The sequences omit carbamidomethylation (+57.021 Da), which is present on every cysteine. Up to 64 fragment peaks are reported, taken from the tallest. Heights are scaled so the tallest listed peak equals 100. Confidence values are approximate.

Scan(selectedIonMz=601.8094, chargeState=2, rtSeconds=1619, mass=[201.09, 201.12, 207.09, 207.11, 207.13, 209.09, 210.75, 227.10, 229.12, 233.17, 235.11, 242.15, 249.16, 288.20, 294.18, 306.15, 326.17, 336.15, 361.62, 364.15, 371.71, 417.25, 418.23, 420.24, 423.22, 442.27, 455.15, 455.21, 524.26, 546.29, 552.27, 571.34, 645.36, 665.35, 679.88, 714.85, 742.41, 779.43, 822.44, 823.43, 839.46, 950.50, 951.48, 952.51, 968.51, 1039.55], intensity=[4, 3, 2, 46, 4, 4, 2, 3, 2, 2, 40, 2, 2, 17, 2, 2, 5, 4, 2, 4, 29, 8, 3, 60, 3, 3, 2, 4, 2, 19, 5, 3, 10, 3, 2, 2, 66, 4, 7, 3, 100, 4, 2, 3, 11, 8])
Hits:
#1 YAEPPVEELR, probability 0.99
Mods: none
Formula: C54H83N13O18
Monoisotopic mass: 1201.5979 Da
Precursor mass error: +5.3 ppm
Bond coverage: 8 of 9
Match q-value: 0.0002
Neutral mass: 1201.604 Da
Assigned peaks: {"201.09": "internal-AE", "201.12": "internal-VE-CO", "207.11": "a2", "209.09": "internal-EP-H2O", "227.10": "internal-EP", "229.12": "internal-VE", "235.11": "b2", "288.20": "y2", "294.18": "internal-PPV", "326.17": "internal-PVE", "336.15": "a3", "364.15": "b3", "371.71": "y6++", "417.25": "y3", "420.24": "y7++", "423.22": "internal-EPPV", "455.21": "internal-PVEE", "546.29": "y4", "552.27": "internal-PPVEE", "645.36": "y5", "665.35": "internal-PPVEEL", "742.41": "y6", "822.44": "y7-NH3", "839.46": "y7", "950.50": "y8-H2O", "951.48": "y8-NH3", "968.51": "y8", "1039.55": "y9"}

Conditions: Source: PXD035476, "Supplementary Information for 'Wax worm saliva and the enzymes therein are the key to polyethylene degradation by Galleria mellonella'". This sample is of Galleria mellonella origin. The study asks whether wax worm (Galleria mellonella larva) saliva and its enzymes oxidize and depolymerize polyethylene. Saliva proteins were profiled by shotgun proteomics, and fractions from size exclusion and ion exchange chromatography were analysed to narrow down candidate oxidases. The peptides come from proteins digested with trypsin. Mass spectrometer used: Q Exactive HF.